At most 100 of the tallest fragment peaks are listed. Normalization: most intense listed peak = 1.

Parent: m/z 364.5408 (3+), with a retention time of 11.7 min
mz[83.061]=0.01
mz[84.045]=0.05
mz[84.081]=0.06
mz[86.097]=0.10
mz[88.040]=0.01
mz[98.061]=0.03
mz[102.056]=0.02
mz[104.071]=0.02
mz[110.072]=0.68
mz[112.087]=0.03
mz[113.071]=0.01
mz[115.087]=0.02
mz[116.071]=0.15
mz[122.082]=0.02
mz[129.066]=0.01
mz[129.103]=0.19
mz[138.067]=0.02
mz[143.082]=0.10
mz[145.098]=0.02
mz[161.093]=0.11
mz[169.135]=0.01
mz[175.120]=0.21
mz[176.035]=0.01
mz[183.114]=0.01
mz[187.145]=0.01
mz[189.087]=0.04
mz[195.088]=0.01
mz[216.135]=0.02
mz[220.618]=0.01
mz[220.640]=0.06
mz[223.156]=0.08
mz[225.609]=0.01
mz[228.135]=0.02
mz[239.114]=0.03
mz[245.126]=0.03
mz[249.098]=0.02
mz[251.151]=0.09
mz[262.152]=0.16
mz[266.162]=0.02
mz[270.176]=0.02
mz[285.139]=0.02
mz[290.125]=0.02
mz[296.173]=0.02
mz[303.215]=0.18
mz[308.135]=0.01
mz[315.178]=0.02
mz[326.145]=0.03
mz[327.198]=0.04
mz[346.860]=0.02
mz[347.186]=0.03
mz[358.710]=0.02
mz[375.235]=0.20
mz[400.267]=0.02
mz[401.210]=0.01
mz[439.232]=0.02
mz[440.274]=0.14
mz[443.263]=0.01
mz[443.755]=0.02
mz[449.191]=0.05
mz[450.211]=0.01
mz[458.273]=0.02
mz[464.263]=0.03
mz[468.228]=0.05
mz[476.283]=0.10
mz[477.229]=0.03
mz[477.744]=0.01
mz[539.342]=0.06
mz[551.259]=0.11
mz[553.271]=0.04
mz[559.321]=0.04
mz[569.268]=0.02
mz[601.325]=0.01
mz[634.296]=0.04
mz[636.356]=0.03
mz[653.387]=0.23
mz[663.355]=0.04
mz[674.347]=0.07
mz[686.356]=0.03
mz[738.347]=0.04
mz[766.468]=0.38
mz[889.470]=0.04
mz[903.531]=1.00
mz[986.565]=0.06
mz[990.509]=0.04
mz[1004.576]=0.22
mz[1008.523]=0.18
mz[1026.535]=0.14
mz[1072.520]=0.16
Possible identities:
* STHLNVHKR | 99%
PTMs: none
Intensity explained: 60%
Backbone bonds with an ion: 8 of 8
Observed mass: 1090.601 Da
Labelled peaks: 84.081 is Imm-K-17; 86.097 is Imm-L/I; 110.072 is Imm-H; 112.087 is Imm-R-17; 161.093 is a2; 175.120 is y1; 189.087 is b2; 220.640 is y3^2; 223.156 is internal-HL-28; 228.135 is internal-LN; 239.114 is internal-TH; 251.151 is internal-HL; 266.162 is internal-HK; 270.176 is y4^2; 303.215 is y2; 308.135 is b3-18; 326.145 is b3; 327.198 is y5^2; 439.232 is b4; 440.274 is y3; 443.755 is y7-17^2; 464.263 is internal-HLNV; 539.342 is y4; 553.271 is b5; 636.356 is y5-17; 653.387 is y5; 766.468 is y6; 903.531 is y7; 986.565 is y8-18; 1004.576 is y8

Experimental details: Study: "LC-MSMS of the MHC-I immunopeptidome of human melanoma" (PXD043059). Sample species: Homo sapiens. Experimental condition: extract: MHC class I immunoprecipitated peptides. Protease treatment was omitted before the peptides were measured. Instrument: orbitrap.